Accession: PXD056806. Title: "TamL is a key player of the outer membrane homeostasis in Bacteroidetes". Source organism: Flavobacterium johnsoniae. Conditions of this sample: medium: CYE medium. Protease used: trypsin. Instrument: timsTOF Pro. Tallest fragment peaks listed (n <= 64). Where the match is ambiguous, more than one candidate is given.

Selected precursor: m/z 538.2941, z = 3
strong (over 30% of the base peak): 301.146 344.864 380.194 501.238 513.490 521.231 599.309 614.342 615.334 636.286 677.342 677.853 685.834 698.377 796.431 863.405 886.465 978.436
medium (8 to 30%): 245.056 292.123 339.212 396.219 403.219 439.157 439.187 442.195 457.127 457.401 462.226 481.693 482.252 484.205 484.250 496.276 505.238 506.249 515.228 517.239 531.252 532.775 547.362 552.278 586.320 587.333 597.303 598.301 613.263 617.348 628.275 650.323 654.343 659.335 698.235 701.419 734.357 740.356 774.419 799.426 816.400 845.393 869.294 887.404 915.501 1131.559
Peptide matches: {"SREQLISTVSHDLK": "very likely, 90%"}
Mods: none
Molecular formula: C68H117N21O24
Precursor mass error: +1.5 ppm
Explained intensity: 28%
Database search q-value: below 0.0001
Residues the ladder does not order: S1-Q4, S10-D12, L13-K14
What each peak is:
599.31: y5
886.47: y8
698.38: y6
677.34: b12(2+)
796.43: b7-H2O
501.24: b4
799.43: y7
915.50: b8
484.21: b4-NH3
597.30: b5-NH3